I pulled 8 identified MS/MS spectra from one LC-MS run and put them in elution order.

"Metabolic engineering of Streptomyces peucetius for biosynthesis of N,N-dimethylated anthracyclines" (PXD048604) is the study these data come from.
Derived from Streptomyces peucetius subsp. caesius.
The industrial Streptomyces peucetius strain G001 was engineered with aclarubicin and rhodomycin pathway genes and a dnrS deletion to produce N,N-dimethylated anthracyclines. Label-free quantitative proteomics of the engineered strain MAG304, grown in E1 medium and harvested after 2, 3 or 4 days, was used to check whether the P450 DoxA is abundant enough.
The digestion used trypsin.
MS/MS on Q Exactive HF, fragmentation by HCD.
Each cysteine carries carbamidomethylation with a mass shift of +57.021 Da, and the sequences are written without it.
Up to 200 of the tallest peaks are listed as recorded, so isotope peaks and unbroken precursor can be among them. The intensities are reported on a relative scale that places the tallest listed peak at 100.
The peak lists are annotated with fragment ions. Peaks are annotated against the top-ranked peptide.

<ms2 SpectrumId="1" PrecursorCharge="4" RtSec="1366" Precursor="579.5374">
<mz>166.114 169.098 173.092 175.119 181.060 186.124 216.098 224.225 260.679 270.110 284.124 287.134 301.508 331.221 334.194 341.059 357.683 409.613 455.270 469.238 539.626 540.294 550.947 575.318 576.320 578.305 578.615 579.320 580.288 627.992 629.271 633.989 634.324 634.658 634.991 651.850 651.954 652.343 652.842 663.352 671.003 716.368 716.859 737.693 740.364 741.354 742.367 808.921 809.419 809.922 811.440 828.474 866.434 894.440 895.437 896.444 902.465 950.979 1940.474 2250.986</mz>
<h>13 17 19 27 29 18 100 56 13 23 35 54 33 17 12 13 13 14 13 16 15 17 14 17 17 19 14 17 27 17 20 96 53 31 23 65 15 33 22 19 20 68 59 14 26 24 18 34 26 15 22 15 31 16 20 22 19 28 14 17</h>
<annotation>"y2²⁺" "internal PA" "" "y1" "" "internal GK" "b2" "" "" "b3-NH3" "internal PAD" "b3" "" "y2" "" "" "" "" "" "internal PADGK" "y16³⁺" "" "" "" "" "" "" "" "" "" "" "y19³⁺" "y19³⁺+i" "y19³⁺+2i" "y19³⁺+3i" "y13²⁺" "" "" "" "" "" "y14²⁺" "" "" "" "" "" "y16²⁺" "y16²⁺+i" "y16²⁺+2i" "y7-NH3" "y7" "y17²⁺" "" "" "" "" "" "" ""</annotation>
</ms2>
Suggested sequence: SQAEPADGKEGASASTPSLAERR (0.90)
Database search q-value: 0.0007

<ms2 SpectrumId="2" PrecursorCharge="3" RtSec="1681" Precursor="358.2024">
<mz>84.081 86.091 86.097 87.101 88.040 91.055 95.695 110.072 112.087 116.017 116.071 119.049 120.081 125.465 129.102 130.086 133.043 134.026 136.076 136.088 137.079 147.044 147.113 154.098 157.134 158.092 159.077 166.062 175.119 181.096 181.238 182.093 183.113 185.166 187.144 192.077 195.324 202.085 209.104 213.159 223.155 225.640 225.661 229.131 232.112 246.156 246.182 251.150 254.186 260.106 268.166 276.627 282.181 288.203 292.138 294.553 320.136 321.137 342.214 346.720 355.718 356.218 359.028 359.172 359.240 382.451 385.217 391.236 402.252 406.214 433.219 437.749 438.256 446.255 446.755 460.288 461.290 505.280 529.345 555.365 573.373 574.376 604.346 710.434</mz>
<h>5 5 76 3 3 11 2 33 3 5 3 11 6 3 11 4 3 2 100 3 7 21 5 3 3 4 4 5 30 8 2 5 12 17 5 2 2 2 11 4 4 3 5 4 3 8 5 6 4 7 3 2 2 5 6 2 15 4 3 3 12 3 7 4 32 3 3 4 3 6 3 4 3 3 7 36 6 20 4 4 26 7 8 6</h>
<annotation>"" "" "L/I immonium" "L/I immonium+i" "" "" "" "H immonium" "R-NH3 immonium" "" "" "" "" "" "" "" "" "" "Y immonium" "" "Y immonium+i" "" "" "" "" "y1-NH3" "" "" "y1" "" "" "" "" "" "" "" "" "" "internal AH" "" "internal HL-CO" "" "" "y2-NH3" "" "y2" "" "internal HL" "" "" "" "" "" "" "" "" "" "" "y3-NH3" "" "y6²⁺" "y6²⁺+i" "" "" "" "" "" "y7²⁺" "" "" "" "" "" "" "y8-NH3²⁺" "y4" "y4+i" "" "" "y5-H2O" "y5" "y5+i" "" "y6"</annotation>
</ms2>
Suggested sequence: YQAHLTIAR (0.99)
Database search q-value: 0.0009

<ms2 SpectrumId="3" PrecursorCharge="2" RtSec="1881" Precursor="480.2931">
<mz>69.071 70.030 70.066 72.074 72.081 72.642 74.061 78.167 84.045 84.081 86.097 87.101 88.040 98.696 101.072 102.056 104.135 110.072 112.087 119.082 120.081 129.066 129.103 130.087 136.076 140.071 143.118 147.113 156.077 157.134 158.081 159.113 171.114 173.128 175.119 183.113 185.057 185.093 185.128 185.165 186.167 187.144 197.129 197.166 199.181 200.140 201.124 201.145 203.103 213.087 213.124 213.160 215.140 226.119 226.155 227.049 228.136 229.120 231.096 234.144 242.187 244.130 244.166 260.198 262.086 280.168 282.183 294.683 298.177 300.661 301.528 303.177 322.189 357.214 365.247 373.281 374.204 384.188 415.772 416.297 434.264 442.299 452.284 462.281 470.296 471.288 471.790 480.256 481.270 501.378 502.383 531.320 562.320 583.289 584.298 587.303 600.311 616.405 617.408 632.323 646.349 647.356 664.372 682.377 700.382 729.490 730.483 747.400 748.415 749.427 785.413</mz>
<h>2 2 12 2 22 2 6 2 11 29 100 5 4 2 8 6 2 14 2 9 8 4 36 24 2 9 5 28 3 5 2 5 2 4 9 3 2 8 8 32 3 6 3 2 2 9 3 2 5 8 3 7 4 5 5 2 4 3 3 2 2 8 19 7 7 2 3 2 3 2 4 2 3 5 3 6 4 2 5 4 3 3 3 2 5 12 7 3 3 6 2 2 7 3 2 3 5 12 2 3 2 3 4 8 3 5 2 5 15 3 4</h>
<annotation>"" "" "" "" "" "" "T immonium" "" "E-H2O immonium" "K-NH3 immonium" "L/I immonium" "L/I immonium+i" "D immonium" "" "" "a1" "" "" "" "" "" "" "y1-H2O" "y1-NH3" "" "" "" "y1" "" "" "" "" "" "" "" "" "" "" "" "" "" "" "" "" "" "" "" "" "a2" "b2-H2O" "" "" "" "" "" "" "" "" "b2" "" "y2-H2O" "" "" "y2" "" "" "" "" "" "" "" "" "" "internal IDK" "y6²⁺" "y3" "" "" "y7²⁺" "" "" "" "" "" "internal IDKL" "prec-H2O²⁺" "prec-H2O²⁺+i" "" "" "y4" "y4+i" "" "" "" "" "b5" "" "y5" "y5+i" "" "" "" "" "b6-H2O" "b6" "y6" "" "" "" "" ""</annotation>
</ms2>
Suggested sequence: ETIDKLIK (0.99)
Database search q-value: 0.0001

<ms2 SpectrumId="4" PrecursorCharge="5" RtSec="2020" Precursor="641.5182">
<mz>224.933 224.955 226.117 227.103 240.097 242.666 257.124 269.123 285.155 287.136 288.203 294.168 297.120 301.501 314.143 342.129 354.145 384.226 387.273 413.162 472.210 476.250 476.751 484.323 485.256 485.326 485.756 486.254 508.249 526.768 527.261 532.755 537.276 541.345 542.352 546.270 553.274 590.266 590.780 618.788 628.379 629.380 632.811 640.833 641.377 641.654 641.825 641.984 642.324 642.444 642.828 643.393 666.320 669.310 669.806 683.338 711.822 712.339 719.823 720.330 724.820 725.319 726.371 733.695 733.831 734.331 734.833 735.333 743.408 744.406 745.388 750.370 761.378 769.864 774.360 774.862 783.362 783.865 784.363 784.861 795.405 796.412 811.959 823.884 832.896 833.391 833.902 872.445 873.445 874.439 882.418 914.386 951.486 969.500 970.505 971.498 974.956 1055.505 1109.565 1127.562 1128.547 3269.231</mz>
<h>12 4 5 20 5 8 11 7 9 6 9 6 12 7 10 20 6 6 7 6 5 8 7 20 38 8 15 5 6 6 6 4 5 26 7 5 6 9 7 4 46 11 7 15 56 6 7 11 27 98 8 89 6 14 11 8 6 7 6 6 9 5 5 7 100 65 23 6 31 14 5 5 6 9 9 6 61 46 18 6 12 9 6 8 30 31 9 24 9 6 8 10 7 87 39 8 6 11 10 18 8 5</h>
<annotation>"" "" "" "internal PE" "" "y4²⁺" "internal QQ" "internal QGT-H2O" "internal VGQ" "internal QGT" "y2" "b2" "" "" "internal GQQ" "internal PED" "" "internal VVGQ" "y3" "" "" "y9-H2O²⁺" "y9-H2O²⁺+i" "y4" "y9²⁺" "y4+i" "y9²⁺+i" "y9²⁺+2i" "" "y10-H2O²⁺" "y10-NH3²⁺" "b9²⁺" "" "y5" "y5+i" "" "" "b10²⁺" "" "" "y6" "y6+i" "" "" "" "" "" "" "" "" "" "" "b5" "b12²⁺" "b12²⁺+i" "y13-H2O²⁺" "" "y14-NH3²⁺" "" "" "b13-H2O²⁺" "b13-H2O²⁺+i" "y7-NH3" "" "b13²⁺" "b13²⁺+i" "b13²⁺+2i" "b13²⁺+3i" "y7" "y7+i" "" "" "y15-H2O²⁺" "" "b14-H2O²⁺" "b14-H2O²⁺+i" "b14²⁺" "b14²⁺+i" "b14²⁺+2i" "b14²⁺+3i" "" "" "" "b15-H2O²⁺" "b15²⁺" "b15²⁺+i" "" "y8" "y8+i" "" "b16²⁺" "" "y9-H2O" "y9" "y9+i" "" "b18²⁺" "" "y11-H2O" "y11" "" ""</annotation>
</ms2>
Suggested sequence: HRDKETPEADTGEVVVGQQGTPEDSGPVLR (0.99)
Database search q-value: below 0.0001

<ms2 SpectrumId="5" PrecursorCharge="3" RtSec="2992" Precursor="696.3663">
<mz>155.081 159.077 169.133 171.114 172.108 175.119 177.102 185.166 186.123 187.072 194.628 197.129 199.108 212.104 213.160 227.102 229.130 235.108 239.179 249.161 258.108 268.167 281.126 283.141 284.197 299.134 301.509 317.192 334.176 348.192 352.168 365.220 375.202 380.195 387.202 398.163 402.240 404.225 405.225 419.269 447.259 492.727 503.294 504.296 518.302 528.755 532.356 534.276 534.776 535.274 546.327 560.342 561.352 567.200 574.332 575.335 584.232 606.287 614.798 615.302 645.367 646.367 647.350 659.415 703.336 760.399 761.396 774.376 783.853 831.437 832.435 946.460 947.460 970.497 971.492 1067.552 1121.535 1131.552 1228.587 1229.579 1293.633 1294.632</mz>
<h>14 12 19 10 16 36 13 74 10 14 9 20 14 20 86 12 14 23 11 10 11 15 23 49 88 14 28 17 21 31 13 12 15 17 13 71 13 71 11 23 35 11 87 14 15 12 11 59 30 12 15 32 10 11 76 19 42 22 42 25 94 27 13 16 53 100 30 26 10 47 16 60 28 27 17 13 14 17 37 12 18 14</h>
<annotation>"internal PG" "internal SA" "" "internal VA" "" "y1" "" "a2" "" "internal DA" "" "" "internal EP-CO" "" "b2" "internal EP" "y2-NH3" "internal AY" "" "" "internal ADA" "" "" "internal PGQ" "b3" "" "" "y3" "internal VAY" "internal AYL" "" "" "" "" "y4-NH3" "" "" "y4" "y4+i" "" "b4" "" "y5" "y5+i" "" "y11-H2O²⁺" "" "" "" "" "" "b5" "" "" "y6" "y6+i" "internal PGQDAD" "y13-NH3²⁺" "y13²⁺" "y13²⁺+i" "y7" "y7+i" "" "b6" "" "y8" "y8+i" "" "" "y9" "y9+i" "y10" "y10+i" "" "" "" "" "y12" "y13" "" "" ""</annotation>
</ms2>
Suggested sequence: LVAYLVAEPGQDADAAVSAAR (0.99)
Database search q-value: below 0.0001

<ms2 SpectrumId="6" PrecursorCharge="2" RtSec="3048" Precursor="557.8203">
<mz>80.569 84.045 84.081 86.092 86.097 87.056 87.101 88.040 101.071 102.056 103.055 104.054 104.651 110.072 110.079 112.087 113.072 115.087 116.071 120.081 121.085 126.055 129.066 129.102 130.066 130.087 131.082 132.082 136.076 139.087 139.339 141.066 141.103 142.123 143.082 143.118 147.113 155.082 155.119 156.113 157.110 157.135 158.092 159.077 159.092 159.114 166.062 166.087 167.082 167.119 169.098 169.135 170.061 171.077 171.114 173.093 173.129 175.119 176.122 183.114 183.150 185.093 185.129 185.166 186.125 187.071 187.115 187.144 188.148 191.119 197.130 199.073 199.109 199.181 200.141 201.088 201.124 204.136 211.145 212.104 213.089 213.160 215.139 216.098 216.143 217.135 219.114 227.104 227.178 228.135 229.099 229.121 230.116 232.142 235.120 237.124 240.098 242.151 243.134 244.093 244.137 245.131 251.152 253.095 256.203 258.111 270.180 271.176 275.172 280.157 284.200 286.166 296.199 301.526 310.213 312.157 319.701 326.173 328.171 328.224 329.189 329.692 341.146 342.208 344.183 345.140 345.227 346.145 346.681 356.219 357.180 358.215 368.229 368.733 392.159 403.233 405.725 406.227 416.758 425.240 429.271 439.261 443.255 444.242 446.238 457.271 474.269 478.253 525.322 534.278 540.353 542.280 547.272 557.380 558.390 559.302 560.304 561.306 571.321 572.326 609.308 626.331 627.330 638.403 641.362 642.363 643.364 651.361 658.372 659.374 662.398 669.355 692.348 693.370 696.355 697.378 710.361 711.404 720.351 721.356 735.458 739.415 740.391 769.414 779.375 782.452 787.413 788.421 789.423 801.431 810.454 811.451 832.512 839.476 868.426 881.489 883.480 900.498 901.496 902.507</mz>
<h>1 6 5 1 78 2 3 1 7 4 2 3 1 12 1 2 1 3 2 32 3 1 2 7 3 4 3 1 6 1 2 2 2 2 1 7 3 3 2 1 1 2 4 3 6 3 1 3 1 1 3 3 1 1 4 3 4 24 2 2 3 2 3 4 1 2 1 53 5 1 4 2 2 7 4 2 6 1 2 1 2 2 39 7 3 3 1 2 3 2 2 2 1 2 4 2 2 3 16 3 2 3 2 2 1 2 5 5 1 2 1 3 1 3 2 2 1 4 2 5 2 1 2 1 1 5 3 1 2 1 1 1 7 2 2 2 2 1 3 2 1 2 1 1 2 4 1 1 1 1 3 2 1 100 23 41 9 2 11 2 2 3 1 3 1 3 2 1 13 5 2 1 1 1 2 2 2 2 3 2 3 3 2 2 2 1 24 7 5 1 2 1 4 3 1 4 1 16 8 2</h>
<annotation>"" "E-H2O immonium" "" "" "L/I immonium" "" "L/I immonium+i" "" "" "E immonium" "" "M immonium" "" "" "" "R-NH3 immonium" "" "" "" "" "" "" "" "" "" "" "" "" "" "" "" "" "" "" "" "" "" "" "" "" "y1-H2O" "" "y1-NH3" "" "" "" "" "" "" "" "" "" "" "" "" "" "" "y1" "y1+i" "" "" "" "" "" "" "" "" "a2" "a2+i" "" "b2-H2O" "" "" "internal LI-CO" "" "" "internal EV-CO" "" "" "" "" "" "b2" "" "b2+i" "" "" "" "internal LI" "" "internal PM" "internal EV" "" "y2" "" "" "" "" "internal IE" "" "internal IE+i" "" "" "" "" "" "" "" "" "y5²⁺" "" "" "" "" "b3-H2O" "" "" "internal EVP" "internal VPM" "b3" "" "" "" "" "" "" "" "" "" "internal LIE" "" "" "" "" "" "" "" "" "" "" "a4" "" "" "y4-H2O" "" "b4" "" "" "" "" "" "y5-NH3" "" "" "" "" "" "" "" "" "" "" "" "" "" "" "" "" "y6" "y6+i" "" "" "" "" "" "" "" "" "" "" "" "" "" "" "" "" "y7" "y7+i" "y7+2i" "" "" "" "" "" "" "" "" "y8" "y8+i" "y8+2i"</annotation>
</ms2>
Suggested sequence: TLIEVPMVGR (0.99)
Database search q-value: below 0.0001

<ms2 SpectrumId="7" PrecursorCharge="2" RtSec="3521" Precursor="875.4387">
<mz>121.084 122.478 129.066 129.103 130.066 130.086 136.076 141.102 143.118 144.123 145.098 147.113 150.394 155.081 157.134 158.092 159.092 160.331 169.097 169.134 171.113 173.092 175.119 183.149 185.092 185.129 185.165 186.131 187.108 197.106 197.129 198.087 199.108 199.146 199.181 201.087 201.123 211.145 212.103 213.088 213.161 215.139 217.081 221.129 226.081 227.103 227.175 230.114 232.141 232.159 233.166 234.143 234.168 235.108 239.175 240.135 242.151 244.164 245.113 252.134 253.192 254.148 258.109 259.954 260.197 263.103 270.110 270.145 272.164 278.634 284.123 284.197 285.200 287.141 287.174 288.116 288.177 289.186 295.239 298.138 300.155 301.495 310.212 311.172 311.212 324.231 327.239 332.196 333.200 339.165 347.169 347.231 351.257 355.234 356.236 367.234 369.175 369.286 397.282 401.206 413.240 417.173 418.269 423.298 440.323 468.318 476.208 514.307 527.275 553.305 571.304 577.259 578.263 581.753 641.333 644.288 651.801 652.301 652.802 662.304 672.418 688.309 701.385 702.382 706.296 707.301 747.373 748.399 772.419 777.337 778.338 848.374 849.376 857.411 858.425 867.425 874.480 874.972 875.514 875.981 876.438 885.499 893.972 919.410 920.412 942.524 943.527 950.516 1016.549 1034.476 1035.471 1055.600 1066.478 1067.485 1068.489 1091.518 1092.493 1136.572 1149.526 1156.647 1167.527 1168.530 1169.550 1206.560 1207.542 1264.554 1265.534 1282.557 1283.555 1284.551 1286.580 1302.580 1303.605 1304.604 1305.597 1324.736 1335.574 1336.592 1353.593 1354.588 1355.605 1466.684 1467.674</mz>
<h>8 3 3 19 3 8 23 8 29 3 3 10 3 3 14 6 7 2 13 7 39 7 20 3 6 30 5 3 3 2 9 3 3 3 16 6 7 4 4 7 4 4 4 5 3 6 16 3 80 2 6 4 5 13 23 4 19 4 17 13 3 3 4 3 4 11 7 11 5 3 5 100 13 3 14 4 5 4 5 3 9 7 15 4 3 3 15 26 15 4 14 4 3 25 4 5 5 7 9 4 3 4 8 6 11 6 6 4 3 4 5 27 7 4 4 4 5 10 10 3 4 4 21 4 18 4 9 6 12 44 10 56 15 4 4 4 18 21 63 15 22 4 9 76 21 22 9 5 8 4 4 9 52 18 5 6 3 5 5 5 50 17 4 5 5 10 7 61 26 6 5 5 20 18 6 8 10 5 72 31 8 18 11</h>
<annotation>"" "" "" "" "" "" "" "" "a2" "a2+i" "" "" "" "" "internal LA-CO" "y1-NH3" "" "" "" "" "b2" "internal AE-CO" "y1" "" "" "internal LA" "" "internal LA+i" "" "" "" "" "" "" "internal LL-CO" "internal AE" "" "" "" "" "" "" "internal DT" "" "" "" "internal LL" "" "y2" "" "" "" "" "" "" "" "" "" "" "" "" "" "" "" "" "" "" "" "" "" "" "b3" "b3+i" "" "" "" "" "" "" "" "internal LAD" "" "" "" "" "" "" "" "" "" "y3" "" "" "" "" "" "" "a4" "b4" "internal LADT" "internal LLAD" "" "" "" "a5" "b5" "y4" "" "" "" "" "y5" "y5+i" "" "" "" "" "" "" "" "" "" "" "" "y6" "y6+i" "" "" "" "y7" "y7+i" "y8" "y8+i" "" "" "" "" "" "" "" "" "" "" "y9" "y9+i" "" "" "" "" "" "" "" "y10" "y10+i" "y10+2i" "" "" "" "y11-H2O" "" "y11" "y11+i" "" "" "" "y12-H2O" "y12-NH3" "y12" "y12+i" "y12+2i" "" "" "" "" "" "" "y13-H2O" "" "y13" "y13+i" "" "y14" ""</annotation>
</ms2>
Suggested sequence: GLLLADTFAAAETEDGR (0.99)
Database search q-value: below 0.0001
Another precursor seems to contribute: DFYPATLGLAPADTGLK (2+), giving 147.113 y1, 260.197 y2, 263.103 b2, 418.269 y4, 701.385 y7, 772.419 y8, 885.499 y9, 942.524 y10

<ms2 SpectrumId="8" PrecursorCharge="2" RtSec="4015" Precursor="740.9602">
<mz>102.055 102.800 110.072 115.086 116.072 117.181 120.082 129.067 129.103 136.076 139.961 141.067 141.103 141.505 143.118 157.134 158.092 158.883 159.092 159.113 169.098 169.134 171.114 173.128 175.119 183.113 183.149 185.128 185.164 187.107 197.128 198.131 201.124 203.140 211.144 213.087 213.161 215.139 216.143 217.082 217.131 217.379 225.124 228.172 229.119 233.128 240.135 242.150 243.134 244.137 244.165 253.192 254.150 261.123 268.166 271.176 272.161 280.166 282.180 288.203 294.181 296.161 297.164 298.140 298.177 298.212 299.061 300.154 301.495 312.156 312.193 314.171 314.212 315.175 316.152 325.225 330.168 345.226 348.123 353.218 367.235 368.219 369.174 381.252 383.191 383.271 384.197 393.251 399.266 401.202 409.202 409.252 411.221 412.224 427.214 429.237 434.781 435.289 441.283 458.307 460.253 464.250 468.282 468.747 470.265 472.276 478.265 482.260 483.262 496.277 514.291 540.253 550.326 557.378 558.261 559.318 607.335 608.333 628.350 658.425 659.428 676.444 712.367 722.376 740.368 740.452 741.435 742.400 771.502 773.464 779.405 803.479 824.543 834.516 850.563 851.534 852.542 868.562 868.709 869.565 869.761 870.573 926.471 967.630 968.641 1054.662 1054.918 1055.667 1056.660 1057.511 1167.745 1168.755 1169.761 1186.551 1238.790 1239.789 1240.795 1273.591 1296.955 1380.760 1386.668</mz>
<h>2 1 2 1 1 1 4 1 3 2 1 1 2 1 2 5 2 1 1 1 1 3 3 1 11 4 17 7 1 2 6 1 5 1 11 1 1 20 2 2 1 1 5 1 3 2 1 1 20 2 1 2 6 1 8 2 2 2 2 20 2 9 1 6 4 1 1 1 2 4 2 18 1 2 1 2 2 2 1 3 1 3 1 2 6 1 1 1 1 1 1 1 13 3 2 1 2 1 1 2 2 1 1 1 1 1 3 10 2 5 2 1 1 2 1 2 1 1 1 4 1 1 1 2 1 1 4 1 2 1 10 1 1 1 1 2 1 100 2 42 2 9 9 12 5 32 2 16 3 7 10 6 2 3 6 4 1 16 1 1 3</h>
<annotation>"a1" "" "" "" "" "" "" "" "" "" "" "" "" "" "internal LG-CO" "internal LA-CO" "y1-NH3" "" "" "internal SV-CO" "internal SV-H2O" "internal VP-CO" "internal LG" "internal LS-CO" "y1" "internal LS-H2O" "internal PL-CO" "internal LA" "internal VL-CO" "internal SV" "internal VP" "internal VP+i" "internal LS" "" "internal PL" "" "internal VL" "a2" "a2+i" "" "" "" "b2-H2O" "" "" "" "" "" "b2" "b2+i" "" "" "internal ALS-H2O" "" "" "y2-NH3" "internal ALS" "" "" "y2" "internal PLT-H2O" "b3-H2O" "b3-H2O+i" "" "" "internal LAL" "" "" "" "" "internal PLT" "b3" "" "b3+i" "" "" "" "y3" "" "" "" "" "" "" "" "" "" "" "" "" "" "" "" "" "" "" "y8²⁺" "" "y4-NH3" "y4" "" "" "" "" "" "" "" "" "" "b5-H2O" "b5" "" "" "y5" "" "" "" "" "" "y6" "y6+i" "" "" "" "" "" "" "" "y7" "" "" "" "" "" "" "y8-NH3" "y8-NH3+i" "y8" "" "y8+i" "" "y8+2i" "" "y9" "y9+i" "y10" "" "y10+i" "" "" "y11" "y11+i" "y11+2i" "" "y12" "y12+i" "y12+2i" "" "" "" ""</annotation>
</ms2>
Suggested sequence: ELALSVPLTVLGLR (0.99)
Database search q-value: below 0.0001